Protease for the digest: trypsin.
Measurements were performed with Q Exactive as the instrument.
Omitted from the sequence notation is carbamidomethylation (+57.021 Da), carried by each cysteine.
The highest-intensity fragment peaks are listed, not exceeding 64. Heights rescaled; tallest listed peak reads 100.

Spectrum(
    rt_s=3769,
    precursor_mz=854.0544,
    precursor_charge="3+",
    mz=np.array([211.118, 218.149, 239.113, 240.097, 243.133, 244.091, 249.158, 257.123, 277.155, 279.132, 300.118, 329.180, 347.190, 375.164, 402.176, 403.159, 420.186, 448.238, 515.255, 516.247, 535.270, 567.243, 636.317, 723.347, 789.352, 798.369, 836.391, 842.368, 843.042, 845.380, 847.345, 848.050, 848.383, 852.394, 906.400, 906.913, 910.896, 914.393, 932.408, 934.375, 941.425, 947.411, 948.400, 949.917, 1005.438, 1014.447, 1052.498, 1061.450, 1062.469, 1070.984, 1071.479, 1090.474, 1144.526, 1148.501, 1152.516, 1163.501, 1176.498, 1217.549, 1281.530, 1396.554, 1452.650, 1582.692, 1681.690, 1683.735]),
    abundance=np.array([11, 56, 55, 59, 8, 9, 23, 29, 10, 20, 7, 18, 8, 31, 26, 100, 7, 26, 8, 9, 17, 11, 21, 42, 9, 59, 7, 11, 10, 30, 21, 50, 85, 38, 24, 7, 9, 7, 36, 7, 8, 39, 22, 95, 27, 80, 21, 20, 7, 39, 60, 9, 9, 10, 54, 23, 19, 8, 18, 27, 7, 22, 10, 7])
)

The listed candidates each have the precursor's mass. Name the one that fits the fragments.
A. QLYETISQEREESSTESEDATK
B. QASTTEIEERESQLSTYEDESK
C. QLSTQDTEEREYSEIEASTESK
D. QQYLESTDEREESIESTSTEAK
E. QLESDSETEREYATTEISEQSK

QQYLESTDEREESIESTSTEAK (D). Ion matches (b and y): 0 for A, 1 for B, 2 for C, 16 for D and 0 for E.

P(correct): 99%
Identified fragments:
y(2)	218.149
b(2)-18	239.113
b(2)-17	240.097
internal LE	243.133
internal YL-28	249.158
b(2)	257.123
internal YL	277.155
y(3)-18	329.180
y(3)	347.190
b(3)-18	402.176
b(3)-17	403.159
b(3)	420.186
y(4)	448.238
b(4)-18	515.255
b(4)-17	516.247
y(5)	535.270
y(6)	636.317
y(7)	723.347
y(14)^2	798.369
precursor-18^3	848.050
precursor-17^3	848.383
y(8)	852.394
y(16)^2	906.400
b(15)-17^2	910.896
b(8)-18	947.411
y(17)^2	949.917
y(18)-18^2	1005.438
y(18)^2	1014.447
y(10)	1052.498
y(19)-17^2	1062.469
y(19)^2	1070.984
y(19)^2 M+1	1071.479
y(20)^2	1152.516